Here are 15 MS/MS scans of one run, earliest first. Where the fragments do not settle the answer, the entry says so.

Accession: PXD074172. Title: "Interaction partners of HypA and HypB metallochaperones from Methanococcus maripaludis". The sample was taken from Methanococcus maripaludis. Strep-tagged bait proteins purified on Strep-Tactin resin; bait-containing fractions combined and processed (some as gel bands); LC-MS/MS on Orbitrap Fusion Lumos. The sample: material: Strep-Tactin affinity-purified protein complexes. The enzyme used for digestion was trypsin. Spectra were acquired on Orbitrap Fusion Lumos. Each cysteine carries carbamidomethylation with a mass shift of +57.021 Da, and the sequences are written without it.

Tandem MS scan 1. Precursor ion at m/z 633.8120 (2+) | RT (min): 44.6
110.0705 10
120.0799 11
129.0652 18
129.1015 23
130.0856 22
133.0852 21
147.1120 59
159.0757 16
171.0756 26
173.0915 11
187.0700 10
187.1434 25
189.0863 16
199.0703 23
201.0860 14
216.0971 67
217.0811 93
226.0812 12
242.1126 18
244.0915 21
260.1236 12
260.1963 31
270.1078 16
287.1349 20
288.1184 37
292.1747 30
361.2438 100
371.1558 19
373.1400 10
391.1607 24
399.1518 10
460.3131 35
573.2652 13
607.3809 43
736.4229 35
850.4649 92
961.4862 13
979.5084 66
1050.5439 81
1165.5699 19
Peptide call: SEAEAKEFIDK, probability 0.85
Mods: none
Monoisotopic mass: 1265.6139 Da
Mass error: -3.5 ppm
Intensity explained: 48%
Measured neutral mass: 1265.609 Da
Peak labels:
120.0799 imm F
129.1015 y1-H2O
130.0856 y1-NH3
147.1120 y1
173.0915 internal EA-CO
189.0863 a2
199.0703 b2-H2O
201.0860 internal EA
217.0811 b2
260.1236 a3
270.1078 b3-H2O
288.1184 b3
399.1518 b4-H2O
850.4649 y7
979.5084 y8
1050.5439 y9
Probable second peptide in the scan: TNAENEFVTIK, 2+, precursor 633.32. Ions: b2 216.0971, y2 260.1963, b3 287.1349, y3 361.2438, y4 460.3131, y5 607.3809, y6 736.4229

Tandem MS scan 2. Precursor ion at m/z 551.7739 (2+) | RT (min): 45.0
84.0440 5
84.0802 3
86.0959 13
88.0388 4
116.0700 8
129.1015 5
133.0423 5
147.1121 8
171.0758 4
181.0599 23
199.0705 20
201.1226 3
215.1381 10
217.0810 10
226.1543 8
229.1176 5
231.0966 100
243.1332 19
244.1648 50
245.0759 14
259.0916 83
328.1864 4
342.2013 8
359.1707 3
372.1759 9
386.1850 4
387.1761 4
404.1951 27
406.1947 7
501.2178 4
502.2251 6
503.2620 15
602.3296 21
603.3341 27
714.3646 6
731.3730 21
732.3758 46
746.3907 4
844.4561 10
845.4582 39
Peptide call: DELEVICPK, probability 0.95
Mods: only the fixed ones
Monoisotopic mass: 1101.5376 Da
Mass error: -4.0 ppm
Intensity explained: 24%
Protein match: Hydrogenase maturation factor HypA (hypA, A6VIU0)
Measured neutral mass: 1101.533 Da
Peak labels:
84.0440 imm E-H2O
84.0802 imm K-NH3
86.0959 imm L/I
88.0388 a1
129.1015 y1-H2O
133.0423 imm C(cam)
147.1121 y1
217.0810 a2
226.1543 y2-H2O
244.1648 y2
245.0759 b2
386.1850 y3-H2O
387.1761 y3-NH3
404.1951 y3

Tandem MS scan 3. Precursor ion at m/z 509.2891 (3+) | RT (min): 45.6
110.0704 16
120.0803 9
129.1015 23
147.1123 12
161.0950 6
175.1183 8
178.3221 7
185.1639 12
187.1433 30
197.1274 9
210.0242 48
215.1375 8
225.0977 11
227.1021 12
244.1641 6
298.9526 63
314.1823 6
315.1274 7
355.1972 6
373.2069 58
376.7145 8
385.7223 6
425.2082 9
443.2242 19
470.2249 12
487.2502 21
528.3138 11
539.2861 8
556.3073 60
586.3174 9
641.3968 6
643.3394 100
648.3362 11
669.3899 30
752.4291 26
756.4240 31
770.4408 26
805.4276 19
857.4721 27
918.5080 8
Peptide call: KGQEIITIGVNPEK, probability 0.99
Mods: none
Monoisotopic mass: 1524.8512 Da
Mass error: -3.7 ppm
Intensity explained: 71%
Protein match: Large ribosomal subunit protein uL16 (rpl10e, Q6LXR0)
Measured neutral mass: 1524.845 Da
Peak labels:
129.1015 y1-H2O
147.1123 y1
187.1433 internal IT-CO
197.1274 internal IT-H2O
215.1375 internal IT
227.1021 internal PE
314.1823 b3
315.1274 internal GQE
355.1972 y3-H2O
373.2069 y3
376.7145 b7-H2O++
385.7223 b7++
443.2242 b4
470.2249 y4-NH3
487.2502 y4
528.3138 a5
539.2861 b5-NH3
556.3073 b5
586.3174 y5
641.3968 a6
643.3394 y6
669.3899 b6
752.4291 b7-H2O
756.4240 y7
770.4408 b7
857.4721 y8

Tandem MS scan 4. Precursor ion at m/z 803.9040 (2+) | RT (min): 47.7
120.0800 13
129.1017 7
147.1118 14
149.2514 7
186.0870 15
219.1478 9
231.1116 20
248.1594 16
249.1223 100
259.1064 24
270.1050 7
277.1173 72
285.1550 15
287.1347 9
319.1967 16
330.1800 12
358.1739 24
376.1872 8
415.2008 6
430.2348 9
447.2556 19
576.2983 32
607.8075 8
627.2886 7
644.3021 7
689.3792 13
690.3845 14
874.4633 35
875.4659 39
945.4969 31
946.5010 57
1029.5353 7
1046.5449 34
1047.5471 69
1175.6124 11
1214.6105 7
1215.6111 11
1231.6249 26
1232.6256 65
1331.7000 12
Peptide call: EFVGQTAANIEQATK, probability 0.99
Mods: none
Monoisotopic mass: 1605.7999 Da
Mass error: -4.0 ppm
Intensity explained: 64%
Protein match: Large ribosomal subunit protein uL6 (rpl6, Q6LXD7)
Measured neutral mass: 1605.793 Da
Peak labels:
120.0800 imm F
129.1017 y1-H2O
147.1118 y1
186.0870 internal GQ
248.1594 y2
249.1223 a2
259.1064 b2-H2O
277.1173 b2
285.1550 internal VGQ
287.1347 internal GQT
319.1967 y3
358.1739 b3-H2O
376.1872 b3
415.2008 b4-H2O
447.2556 y4
576.2983 y5
607.8075 y12-NH3++
644.3021 b6-H2O
689.3792 y6
874.4633 y8
875.4659 y8 isotope
945.4969 y9
1046.5449 y10
1231.6249 y12

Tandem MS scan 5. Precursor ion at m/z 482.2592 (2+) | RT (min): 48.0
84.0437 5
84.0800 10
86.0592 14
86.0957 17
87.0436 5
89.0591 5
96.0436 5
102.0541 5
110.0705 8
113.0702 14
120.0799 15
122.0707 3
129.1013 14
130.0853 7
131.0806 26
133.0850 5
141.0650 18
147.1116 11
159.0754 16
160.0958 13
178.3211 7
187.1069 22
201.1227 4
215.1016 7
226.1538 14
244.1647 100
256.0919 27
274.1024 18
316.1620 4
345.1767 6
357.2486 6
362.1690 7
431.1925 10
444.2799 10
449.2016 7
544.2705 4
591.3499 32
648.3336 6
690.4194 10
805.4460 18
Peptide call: GTDVFSIPK, probability 0.99
Mods: none
Monoisotopic mass: 962.5073 Da
Mass error: -3.6 ppm
Intensity explained: 77%
Protein match: Putative transcriptional regulatory protein MMP0086 (MMP0086, Q6M132)
Measured neutral mass: 962.504 Da
Peak labels:
84.0800 imm K-NH3
86.0957 imm L/I
120.0799 imm F
129.1013 y1-H2O
130.0853 y1-NH3
131.0806 a2
141.0650 b2-H2O
147.1116 y1
159.0754 b2
187.1069 internal DV-CO
201.1227 internal SI
215.1016 internal DV
226.1538 y2-H2O
244.1647 y2
256.0919 b3-H2O
274.1024 b3
357.2486 y3
362.1690 internal DVF
444.2799 y4
449.2016 internal DVFS
591.3499 y5
690.4194 y6
805.4460 y7

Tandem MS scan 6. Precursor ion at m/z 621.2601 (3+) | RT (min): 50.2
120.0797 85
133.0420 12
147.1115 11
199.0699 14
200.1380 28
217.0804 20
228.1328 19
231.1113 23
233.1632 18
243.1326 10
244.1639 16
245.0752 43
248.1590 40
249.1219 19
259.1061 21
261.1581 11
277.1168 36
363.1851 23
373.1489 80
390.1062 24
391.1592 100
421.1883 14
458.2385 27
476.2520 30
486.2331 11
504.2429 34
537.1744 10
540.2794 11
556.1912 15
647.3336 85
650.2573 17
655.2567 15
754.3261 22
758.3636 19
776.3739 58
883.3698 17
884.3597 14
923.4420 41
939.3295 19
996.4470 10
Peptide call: IFCNDCEFEGNLDTK, probability 0.99
Mods: only the fixed ones
Monoisotopic mass: 1860.7659 Da
Mass error: -4.0 ppm
Intensity explained: 43%
Protein match: Hydrogenase maturation factor HypA (hypA, Q6M0H0)
Measured neutral mass: 1860.758 Da
Peak labels:
120.0797 imm F
133.0420 imm C(cam)
147.1115 y1
233.1632 a2
248.1590 y2
261.1581 b2
363.1851 y3
390.1062 internal CND
421.1883 b3
537.1744 internal FCND
647.3336 y6
650.2573 b5
758.3636 y7-H2O
776.3739 y7
923.4420 y8
939.3295 b7

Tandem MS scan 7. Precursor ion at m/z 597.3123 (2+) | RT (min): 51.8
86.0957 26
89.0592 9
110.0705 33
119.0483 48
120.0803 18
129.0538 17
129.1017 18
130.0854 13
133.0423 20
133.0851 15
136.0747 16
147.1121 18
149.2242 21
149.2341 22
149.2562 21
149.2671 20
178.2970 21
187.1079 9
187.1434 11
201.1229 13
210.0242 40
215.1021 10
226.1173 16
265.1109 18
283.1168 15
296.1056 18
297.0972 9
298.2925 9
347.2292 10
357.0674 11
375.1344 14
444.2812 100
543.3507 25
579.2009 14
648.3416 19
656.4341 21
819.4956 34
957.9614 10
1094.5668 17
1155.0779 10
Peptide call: VDCYLVPSLK, probability 0.99
Mods: only the fixed ones
Monoisotopic mass: 1192.6162 Da
Mass error: -5.1 ppm
Intensity explained: 43%
Measured neutral mass: 1192.610 Da
Peak labels:
86.0957 imm L/I
129.1017 y1-H2O
130.0854 y1-NH3
133.0423 imm C(cam)
136.0747 imm Y
147.1121 y1
187.1079 a2
215.1021 b2
347.2292 y3
375.1344 b3
444.2812 y4
543.3507 y5
656.4341 y6
819.4956 y7
1094.5668 y9

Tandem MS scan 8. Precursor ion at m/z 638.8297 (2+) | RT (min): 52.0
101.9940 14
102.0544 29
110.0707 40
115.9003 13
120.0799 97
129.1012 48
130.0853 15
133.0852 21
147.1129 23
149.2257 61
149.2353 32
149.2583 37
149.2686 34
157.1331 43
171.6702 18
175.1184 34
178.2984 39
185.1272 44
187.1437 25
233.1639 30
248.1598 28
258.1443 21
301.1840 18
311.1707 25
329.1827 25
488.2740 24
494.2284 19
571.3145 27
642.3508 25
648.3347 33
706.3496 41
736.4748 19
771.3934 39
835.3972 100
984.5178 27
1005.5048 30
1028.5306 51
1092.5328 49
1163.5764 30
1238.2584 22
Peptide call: IASGIEAM[+15.9949]AELR, probability 0.99
Mods: oxidation on M8
Monoisotopic mass: 1275.6493 Da
Mass error: -3.5 ppm
Intensity explained: 47%
Protein match: Uncharacterized protein (HNP93_001433, A0A7J9P6B1)
Measured neutral mass: 1275.645 Da
Peak labels:
102.0544 imm E
157.1331 a2
175.1184 y1
185.1272 b2
258.1443 internal SGI
311.1707 b4-H2O
329.1827 b4
488.2740 y4
571.3145 b6
642.3508 b7
706.3496 y6
771.3934 y7-CH4SO
835.3972 y7
1005.5048 y9
1028.5306 y10-CH4SO
1092.5328 y10
1163.5764 y11

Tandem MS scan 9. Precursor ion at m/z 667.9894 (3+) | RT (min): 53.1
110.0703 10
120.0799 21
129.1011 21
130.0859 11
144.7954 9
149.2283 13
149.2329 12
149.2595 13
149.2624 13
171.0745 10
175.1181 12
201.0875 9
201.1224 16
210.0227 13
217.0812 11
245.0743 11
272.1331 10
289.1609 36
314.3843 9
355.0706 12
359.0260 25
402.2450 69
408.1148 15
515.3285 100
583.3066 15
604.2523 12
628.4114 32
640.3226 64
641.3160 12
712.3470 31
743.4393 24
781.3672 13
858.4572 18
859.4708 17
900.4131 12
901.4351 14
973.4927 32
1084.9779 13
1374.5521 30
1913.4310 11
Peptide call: KPDELESTEDDDILINR, probability 0.99
Mods: none
Monoisotopic mass: 2000.9538 Da
Mass error: -3.7 ppm
Intensity explained: 53%
Measured neutral mass: 2000.946 Da
Peak labels:
175.1181 y1
217.0812 internal ES
245.0743 internal DE
272.1331 y2-NH3
289.1609 y2
402.2450 y3
515.3285 y4
583.3066 b5
628.4114 y5
712.3470 b6
743.4393 y6
781.3672 b7-H2O
858.4572 y7
973.4927 y8
1374.5521 b12

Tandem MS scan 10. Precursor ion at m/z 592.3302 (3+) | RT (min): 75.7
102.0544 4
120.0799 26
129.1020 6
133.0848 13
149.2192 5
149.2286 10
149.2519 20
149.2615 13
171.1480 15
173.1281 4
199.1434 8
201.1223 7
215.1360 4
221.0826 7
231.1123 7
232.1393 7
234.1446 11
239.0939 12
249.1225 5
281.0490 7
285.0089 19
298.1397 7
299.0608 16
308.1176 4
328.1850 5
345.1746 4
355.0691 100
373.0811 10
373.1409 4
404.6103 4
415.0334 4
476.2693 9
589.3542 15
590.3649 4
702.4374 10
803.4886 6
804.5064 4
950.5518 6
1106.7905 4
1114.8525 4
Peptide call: VVEVTPAEFTIIIESK, probability 0.99
Mods: none
Monoisotopic mass: 1773.9764 Da
Mass error: -4.3 ppm
Intensity explained: 31%
Protein match: UPF0179 protein MMP1679 (MMP1679, Q6LWN0)
Measured neutral mass: 1773.969 Da
Peak labels:
102.0544 imm E
120.0799 imm F
129.1020 y1-H2O
171.1480 a2
199.1434 b2
234.1446 y2
298.1397 internal PAE
328.1850 b3
345.1746 y3-H2O
476.2693 y4
589.3542 y5
702.4374 y6
803.4886 y7
950.5518 y8

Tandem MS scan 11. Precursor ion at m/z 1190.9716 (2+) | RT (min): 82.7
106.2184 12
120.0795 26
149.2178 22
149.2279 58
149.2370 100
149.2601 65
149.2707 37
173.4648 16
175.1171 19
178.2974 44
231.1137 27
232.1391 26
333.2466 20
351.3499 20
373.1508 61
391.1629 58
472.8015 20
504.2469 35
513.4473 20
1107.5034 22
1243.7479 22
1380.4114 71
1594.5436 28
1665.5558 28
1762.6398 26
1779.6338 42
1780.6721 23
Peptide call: unknown
Measured neutral mass: 2379.929 Da

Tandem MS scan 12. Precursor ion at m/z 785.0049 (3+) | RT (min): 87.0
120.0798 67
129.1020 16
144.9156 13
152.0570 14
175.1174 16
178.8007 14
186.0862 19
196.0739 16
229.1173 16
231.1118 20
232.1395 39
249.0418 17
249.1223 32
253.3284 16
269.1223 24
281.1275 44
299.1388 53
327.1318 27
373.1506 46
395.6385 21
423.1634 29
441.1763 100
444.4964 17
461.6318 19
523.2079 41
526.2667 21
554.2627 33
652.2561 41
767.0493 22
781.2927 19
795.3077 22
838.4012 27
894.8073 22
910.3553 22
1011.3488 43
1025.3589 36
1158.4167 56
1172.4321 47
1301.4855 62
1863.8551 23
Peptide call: no reliable match
Measured neutral mass: 2351.993 Da

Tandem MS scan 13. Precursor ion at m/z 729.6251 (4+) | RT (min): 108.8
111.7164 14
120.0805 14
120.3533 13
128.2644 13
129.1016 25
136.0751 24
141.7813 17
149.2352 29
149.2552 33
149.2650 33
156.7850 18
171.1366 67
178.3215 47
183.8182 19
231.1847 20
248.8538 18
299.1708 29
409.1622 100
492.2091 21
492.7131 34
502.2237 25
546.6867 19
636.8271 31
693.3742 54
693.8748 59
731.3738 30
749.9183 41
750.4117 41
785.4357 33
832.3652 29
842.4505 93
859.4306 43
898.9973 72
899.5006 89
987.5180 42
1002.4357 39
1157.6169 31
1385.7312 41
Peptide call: MHELSYATSVLNAILDAVKQQEELGR, probability 0.90
Mods: none
Monoisotopic mass: 2914.4859 Da
Mass error: -5.0 ppm
Intensity explained: 56%
Protein match: Hydrogenase maturation factor HypA (hypA, Q6M0H0)
Measured neutral mass: 2914.471 Da
Peak labels:
136.0751 imm Y
299.1708 internal LNA
636.8271 y11++
693.3742 y12++
693.8748 y12++ isotope
731.3738 y6
749.9183 y13++
785.4357 y14++
832.3652 b7
842.4505 y15++
859.4306 y7
898.9973 y16++
899.5006 y16++ isotope
987.5180 y8
1002.4357 b9-H2O
1157.6169 y10
1385.7312 y12

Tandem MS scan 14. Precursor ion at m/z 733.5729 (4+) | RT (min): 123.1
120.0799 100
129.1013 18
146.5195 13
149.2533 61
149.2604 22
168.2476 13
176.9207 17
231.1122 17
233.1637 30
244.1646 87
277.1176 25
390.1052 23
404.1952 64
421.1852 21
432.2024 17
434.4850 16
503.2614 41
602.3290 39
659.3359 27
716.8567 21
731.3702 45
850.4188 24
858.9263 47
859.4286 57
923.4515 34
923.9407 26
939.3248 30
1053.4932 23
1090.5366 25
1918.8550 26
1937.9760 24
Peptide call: IFCNDCEFEGNLDTKDELEVVCPK, probability 0.90
Mods: only the fixed ones
Monoisotopic mass: 2930.2772 Da
Mass error: -5.0 ppm
Intensity explained: 71%
Protein match: Hydrogenase maturation factor HypA (hypA, Q6M0H0)
Measured neutral mass: 2930.262 Da
Peak labels:
120.0799 imm F
129.1013 y1-H2O
233.1637 a2
244.1646 y2
277.1176 internal EF
390.1052 internal CND
404.1952 y3
421.1852 b3
503.2614 y4
602.3290 y5
659.3359 y11++
716.8567 y12++
731.3702 y6
850.4188 y15-NH3++
858.9263 y15++
859.4286 y15++ isotope
923.4515 y16++
939.3248 b7

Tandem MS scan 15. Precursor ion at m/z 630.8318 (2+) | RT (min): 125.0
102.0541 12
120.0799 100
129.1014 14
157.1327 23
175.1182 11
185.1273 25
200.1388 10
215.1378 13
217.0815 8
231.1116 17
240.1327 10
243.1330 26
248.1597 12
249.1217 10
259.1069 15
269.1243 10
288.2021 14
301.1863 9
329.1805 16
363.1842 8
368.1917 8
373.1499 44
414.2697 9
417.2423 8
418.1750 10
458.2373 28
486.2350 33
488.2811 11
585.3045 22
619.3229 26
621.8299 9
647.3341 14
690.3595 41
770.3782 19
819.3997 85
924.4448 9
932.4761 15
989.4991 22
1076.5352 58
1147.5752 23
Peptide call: IASGIEAMAELR, probability 0.99
Mods: none
Monoisotopic mass: 1259.6544 Da
Mass error: -4.2 ppm
Intensity explained: 55%
Protein match: Uncharacterized protein (HNP93_001433, A0A7J9P6B1)
Measured neutral mass: 1259.649 Da
Peak labels:
102.0541 imm E
157.1327 a2
175.1182 y1
185.1273 b2
215.1378 internal IE-CO
243.1330 internal IE
288.2021 y2
301.1863 a4
329.1805 b4
417.2423 y3
458.2373 y8-NH3++
488.2811 y4
619.3229 y5
621.8299 precursor-H2O++
690.3595 y6
819.3997 y7
932.4761 y8
989.4991 y9
1076.5352 y10
1147.5752 y11